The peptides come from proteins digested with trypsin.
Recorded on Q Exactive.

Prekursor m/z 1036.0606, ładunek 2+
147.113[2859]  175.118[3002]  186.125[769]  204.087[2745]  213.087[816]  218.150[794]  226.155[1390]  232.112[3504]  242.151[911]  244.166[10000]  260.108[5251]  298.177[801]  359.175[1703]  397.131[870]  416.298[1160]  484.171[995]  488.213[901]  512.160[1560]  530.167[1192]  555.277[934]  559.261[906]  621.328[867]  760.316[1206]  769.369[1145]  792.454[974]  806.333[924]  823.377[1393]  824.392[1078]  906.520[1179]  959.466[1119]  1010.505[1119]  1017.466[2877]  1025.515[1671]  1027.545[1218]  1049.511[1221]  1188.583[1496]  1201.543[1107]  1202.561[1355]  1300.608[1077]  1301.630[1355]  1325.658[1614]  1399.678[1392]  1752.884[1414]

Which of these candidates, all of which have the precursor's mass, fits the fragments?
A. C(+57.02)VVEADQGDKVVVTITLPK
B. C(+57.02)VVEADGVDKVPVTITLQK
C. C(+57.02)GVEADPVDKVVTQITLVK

Best fit: A
Matched b and y ions: 11 for A, 7 for B and 1 for C.

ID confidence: 99%
Assignments: y1 (147.113) | y2 (244.166) | y15^2+ (792.454) | y17^2+ (906.520) | b2 (260.108) | b3 (359.175) | b4 (488.213) | b5 (559.261) | b11 (1201.543) | b12 (1300.608) | b13 (1399.678) | y2-H2O (226.155) | a2 (232.112) | p-NH3^2+ (1027.545)